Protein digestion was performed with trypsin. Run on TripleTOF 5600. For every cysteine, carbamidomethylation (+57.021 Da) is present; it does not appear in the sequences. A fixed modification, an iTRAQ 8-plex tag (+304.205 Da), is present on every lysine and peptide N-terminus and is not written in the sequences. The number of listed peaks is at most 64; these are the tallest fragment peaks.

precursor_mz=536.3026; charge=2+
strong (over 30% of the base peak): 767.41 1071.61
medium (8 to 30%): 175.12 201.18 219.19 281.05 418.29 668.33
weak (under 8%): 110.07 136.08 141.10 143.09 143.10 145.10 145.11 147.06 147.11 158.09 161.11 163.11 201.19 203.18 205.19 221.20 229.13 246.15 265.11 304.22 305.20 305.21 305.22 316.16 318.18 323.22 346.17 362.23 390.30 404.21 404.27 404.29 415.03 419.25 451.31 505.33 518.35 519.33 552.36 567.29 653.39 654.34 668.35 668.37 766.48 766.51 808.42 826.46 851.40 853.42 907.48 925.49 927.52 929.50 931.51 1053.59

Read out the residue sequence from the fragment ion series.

The 2+ precursor ion, m/z 536.3026, has neutral mass 1070.591 Da.

y series, reading in from the C-terminus, initial value water plus a proton (19.018):
y1 175.12: +156.10 = R
y2 246.15: +71.03 = A
y4 404.21: +158.06 = possibly A + S, or G + T
y5 567.29: +163.08 = Y
y6 668.33: +101.04 = T
Going from the last y ion to the whole peptide (MH+): 403.27 = V with the terminal +304.21

b fragments, read from the N-terminus, starting with one proton (1.007):
b1 404.29: +403.28 = V with the terminal +304.21
b2 505.33: +101.04 = T
b3 668.37: +163.04 = Y

Together the steps give VTY{158.06}AR, with each open stretch written as its mass.

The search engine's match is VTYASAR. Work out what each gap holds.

Gap 158.06 -> AS (158.069)
Its calculated mass is 1070.603 Da, and the precursor gives 1070.591.

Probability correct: 99%
Peak assignments: y1 175.12; y2 246.15; y4 404.21; y5 567.29; y6 668.33; b1 404.29; b2 505.33; b3 668.37; b5 826.46; y1-17 158.09; y2-17 229.13; y3-17 316.16; b5-18 808.42; precursor 1071.61; Imm-Y 136.08; intact tag 305.21